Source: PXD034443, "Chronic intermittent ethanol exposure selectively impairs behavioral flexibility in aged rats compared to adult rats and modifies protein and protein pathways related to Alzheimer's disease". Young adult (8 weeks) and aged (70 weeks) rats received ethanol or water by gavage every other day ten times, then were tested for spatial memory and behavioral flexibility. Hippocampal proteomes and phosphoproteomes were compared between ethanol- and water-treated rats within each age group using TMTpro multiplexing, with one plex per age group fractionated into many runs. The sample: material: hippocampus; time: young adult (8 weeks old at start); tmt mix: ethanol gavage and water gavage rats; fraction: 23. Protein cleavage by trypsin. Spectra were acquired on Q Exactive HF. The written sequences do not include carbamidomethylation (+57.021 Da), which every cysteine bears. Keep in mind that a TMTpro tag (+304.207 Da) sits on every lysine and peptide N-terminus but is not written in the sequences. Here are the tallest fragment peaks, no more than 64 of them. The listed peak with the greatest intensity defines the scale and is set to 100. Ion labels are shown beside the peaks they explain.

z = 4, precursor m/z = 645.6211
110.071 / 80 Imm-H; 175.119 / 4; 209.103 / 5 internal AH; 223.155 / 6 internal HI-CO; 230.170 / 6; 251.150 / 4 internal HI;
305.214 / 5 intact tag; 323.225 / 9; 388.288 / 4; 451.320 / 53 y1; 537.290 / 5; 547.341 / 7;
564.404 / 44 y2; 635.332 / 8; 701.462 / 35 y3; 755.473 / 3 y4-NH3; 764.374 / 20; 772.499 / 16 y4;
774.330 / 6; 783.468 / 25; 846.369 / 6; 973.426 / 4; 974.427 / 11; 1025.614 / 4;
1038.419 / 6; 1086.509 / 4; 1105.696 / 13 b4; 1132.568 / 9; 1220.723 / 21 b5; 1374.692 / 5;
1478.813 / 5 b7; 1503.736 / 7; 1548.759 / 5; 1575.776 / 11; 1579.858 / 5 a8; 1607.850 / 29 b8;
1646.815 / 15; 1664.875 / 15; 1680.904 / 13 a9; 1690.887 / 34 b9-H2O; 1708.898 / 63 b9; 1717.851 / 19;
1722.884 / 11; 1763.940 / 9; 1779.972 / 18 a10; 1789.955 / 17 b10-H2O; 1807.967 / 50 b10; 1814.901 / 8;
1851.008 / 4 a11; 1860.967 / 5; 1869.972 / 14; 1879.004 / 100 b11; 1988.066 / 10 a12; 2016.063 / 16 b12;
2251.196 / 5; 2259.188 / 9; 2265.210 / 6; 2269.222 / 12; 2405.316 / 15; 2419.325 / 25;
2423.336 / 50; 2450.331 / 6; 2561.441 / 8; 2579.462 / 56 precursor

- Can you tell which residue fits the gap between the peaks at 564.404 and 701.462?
  The interval measures 137.058 and matches histidine (H), residue mass 137.059.

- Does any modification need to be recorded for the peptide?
  None.

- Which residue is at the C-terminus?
  Lysine [K].

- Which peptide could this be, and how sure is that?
  #1 RKPDDEEETVAHIK | confident

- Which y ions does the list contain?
  y1, y2, y3 and y4.